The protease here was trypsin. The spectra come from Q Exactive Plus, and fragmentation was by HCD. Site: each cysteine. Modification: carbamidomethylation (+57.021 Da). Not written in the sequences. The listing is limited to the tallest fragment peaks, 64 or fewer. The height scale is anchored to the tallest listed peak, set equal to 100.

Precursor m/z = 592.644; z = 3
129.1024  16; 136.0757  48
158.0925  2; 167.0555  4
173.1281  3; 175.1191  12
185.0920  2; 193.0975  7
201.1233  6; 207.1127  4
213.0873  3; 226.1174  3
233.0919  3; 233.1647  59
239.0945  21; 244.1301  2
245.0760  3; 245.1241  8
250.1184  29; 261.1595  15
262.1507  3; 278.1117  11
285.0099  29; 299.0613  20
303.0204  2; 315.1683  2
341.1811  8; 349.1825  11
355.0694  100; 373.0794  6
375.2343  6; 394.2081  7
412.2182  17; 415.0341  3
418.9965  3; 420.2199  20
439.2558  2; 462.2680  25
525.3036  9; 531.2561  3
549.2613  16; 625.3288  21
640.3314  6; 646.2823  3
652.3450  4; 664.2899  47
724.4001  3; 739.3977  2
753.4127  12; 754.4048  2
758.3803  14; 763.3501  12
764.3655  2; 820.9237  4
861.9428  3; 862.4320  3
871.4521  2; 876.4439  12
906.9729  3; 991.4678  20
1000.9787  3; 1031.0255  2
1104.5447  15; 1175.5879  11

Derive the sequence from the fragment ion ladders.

Since the precursor at m/z 592.644 has charge 3+, its neutral mass is 1774.910 Da.

The y series is read from the C-terminus and starts from water plus a proton (19.018):
y1 175.1191: +156.1013 = R
y2 262.1507: +87.0316 = S
y3 349.1825: +87.0318 = S
y4 420.2199: +71.0374 = A
y5 549.2613: +129.0414 = E
y6 664.2899: +115.0286 = D
y7 763.3501: +99.0602 = V
y8 876.4439: +113.0938 = L/I
y9 991.4678: +115.0239 = D
y10 1104.5447: +113.0769 = L/I
y11 1175.5879: +71.0432 = A
Spacing between the final y ion and MH+: 600.33 = a stretch of undetermined residues

Result: [600.33 Da]ALDLVDEASSR, incomplete where a mass is shown. L stands for leucine or isoleucine, which have the same mass.

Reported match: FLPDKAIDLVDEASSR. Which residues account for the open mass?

The gap of 600.33 is FLPDK, calculated 600.327.
Whole peptide: calculated 1774.910 Da, measured 1774.910.

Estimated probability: 0.99
Marked peaks: a2 (233.1647), y6 (664.2899), y9 (991.4678), y4 (420.2199), internal-PDKA (412.2182), y5 (549.2613), b2 (261.1595), y10 (1104.5447), y14(2+) (758.3803), y7 (763.3501), y8 (876.4439), y1 (175.1191), y11 (1175.5879), y3 (349.1825), internal-PDKAI (525.3036), y2-NH3 (245.1241), internal-PDK (341.1811), internal-PDKAID (640.3314), y12(2+) (652.3450), y2 (262.1507), y5-H2O (531.2561), y6-H2O (646.2823), internal-DKA (315.1683), y1-NH3 (158.0925)